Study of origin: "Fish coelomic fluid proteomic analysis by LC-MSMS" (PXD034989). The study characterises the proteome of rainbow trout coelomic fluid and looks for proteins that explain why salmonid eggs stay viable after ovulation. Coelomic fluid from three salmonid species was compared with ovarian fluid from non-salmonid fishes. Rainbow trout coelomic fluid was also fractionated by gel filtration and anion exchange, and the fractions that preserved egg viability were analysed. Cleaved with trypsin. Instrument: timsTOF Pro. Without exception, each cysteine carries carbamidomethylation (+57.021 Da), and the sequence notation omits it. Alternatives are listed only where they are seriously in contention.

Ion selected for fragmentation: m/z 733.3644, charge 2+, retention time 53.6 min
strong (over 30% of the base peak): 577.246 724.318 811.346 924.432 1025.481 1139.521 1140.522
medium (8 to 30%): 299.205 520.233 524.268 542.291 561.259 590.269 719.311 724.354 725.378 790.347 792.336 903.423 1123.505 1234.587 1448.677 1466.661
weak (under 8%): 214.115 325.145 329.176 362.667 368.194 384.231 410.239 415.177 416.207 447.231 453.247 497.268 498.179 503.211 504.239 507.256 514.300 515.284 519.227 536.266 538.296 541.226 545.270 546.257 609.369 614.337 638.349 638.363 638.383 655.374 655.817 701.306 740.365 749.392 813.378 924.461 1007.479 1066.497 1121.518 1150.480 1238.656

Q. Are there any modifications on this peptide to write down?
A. No, there is none to report.

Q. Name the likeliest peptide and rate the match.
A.
* GGVINTLSFGGQCR 0.99

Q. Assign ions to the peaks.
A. y4 = 520.233 | y5 +G = 577.246 | y6 +F = 724.318 | y7 +S = 811.346 | y8 +L = 924.432 | y9 +T = 1025.481 | y10 +N = 1139.521 | b3 +GGV = 214.115 | b6 +INT = 542.291 | b7 +L = 655.374 | y9-H2O = 1007.479 | y9-H2O²⁺ = 504.239 | y10-H2O = 1121.518 | y10-H2O²⁺ = 561.259 | y11-H2O = 1234.587 | b7-NH3 = 638.349 | b8-NH3 = 725.378 | parent-H2O²⁺ = 724.354 | y10 iso1 = 1140.522
Likely co-fragmented peptide: ALSEYLAEASPCR (2+), giving y5 = 590.269 | y6 = 719.311 | y7 = 790.347 | y9 = 1066.497